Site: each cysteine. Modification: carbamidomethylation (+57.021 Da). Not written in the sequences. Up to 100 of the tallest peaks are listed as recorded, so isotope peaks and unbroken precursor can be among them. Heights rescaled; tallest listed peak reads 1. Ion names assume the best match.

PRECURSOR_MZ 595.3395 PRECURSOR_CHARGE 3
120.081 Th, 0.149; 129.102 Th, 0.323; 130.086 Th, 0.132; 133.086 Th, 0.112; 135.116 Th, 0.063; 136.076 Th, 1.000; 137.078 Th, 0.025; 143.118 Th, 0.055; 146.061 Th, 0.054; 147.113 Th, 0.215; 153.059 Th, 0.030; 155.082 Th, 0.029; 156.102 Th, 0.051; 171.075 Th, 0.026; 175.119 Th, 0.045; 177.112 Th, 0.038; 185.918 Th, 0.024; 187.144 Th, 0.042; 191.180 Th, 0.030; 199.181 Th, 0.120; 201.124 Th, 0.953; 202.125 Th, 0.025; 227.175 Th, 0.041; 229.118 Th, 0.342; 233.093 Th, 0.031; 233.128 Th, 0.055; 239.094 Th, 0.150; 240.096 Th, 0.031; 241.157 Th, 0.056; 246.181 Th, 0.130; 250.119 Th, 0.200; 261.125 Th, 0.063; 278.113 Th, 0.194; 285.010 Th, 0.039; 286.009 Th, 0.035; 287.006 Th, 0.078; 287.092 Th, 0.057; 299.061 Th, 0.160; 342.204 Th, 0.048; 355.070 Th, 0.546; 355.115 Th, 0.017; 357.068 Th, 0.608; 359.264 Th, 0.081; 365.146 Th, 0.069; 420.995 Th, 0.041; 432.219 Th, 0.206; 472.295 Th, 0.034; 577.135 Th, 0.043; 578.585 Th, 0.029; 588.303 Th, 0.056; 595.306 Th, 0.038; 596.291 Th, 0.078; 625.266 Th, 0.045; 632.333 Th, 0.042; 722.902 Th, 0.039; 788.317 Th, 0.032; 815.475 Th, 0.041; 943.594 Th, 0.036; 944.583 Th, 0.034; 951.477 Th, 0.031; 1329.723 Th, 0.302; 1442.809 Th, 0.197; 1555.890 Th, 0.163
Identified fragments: 147.113 is y1 +K; 246.181 is y2 +V; 359.264 is y3 +I; 472.295 is y8++; 1329.723 is y12; 1442.809 is y13 +I; 1555.890 is y14 +I; 229.118 is b2 +DI; 342.204 is b3 +I; 129.102 is y1-H2O; 130.086 is y1-NH3; 201.124 is a2; 202.125 is a2 M+1
ID: DIIIGDDVKEVLDIVK
Confidence: 0.99
Mods: none; Chemical formula: C80H138N18O27; Calculated monoisotopic mass: 1782.9979 Da; Mass error: -0.7 ppm; Share of listed intensity explained: 37%; Backbone bonds with an ion: 7 of 15; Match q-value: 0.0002; Measured neutral mass: 1782.997 Da

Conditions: The sample material stems from Trypanosoma brucei. Experimental condition: material: cells; time: bloodstream form. The protein sample was treated with trypsin for digestion. The mass spectrometer used for acquisition was Q Exactive. Fragment peaks have been charge-reduced to 1+ wherever their charge could be determined.